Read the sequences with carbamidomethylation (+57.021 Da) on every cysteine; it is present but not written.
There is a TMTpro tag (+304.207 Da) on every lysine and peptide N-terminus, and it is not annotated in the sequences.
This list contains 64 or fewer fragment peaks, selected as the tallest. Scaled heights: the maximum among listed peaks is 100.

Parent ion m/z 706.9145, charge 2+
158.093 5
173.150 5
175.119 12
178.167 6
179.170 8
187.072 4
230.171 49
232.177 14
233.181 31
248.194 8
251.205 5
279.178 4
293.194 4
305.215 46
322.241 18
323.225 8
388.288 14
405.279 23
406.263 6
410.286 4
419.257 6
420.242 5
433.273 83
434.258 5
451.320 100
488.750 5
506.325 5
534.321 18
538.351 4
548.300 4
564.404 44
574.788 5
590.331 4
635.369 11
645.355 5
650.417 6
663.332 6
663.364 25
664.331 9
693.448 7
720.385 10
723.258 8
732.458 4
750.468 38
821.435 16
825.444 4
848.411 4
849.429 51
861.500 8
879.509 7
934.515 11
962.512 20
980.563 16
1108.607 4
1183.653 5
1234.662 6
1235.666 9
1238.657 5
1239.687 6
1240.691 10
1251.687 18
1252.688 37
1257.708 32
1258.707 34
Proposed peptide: TQEGELK, probability 0.99
PTMs: only the fixed ones | Molecular formula: C49[13C]14H107N11[15N]4O20 | Monoisotopic mass: 1411.8168 Da | Mass error: -1.7 ppm | Intensity explained: 43% | Backbone bonds with an ion: 6 of 6 | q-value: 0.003 | Organism: Rattus norvegicus
Peak identities: 305.215: tag ion, 406.263: b1, 451.320: y1, 506.325: a2, 534.321: b2, 564.404: y2, 635.369: a3, 645.355: b3-18, 663.364: b3, 693.448: y3, 720.385: b4, 732.458: y4-18, 750.468: y4, 821.435: a5, 849.429: b5, 861.500: y5-18, 879.509: y5, 934.515: a6, 962.512: b6

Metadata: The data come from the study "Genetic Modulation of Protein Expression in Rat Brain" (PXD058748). The material is from Rattus norvegicus. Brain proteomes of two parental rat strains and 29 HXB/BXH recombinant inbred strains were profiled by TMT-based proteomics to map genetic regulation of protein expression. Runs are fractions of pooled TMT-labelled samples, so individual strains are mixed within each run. Experimental condition: material: whole brain. For digestion, trypsin was used. Note that the data were acquired on Orbitrap Fusion with HCD fragmentation.